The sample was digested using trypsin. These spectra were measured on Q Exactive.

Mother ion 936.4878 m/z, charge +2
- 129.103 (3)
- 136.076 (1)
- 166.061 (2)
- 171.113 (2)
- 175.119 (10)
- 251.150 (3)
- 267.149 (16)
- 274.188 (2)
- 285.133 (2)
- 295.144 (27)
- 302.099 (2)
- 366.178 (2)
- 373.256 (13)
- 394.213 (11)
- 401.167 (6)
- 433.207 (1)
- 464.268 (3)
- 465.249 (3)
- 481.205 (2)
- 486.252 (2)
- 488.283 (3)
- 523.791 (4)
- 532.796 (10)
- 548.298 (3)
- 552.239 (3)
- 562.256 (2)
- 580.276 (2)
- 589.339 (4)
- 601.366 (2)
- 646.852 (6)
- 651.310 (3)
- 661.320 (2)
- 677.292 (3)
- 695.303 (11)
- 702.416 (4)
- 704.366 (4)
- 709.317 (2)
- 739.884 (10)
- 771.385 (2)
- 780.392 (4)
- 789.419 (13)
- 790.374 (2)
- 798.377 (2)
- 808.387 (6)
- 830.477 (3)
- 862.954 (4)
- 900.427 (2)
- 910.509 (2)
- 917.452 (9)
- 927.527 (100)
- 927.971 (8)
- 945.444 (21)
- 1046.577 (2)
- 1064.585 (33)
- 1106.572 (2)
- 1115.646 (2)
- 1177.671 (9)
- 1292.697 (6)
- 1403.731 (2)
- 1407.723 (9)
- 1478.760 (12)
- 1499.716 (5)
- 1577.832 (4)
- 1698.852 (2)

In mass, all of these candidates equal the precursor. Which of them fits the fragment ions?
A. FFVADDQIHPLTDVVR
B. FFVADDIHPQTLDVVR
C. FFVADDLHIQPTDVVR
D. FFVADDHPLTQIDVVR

B

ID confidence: 0.99
Fragment annotation: 171.113 = int. VA, 175.119 = y1, 251.150 = int. IH, 267.149 = a2, 274.188 = y2, 295.144 = b2, 302.099 = int. ADD, 366.178 = int. DIH, 373.256 = y3, 394.213 = b3, 401.167 = int. VADD, 433.207 = int. FVAD, 464.268 = y8++, 465.249 = b4, 481.205 = int. DDIH, 488.283 = y4, 523.791 = y9-H2O++, 532.796 = y9++, 580.276 = b5, 589.339 = y10++, 601.366 = y5, 646.852 = y11++, 677.292 = b6-H2O, 695.303 = b6, 702.416 = y6, 704.366 = y12++, 739.884 = y13++, 780.392 = a7, 789.419 = y14++, 790.374 = b7-H2O, 808.387 = b7, 830.477 = y7, 862.954 = y15++, 917.452 = a8, 927.527 = y8, 927.971 = parent-NH3++, 945.444 = b8, 1046.577 = y9-H2O, 1064.585 = y9, 1177.671 = y10, 1292.697 = y11, 1407.723 = y12, 1478.760 = y13, 1499.716 = b13, 1577.832 = y14